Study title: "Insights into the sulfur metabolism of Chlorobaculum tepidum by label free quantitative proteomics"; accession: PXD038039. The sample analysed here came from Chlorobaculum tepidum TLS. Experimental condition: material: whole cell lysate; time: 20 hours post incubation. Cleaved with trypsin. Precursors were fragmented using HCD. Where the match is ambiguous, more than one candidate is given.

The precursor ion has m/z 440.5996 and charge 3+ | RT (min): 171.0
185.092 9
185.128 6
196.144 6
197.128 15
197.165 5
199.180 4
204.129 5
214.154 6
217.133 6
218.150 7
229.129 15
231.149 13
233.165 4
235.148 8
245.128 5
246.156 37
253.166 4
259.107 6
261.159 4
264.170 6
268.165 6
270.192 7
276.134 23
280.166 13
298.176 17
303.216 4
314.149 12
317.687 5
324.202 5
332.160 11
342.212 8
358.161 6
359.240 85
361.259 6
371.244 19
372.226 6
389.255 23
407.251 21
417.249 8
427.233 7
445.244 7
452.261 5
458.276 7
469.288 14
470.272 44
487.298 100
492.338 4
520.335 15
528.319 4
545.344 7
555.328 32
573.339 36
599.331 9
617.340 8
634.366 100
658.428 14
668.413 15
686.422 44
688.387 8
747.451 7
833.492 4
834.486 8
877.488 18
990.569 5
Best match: KLFPSIFQLAR - 0.99
Modified residues: none; Elemental formula: C64H102N16O14; Calculated monoisotopic mass: 1318.7761 Da; Precursor mass error: +0.6 ppm; Matched intensity: 78%; Bonds covered: 7 of 10; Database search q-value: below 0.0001; Neutral mass: 1318.777 Da; Order not fixed by the main ion series: K1-F3, A10-R11
Interpreted peaks: internal-PS (185.092), internal-LA (185.128), internal-FP-CO (217.133), y2-NH3 (229.129), internal-LF-CO (233.165), internal-FP (245.128), y2 (246.156), internal-LF (261.159), internal-FQ (276.134), internal-PSI-H2O (280.166), internal-PSI (298.176), internal-FPS-H2O (314.149), y5²⁺ (317.687), internal-FPS (332.160), y3-NH3 (342.212), y3 (359.240), a3 (361.259), b3-H2O (371.244), b3-NH3 (372.226), b3 (389.255), b7²⁺ (417.249), internal-LFPS (445.244), y4-H2O (469.288), y4-NH3 (470.272), y4 (487.298), a5 (545.344), b5-H2O (555.328), b5 (573.339), y5-NH3 (617.340), y5 (634.366), a6 (658.428), b6-H2O (668.413), b6 (686.422), y6 (747.451), b7 (833.492), y7 (834.486)
Likely interfering peptide: IRHLLEDLLAK (3+, m/z 440.94): y2 (218.150), b2 (270.192), b3 (407.251), b4 (520.335), y6 (688.387), b7 (877.488), b8 (990.569)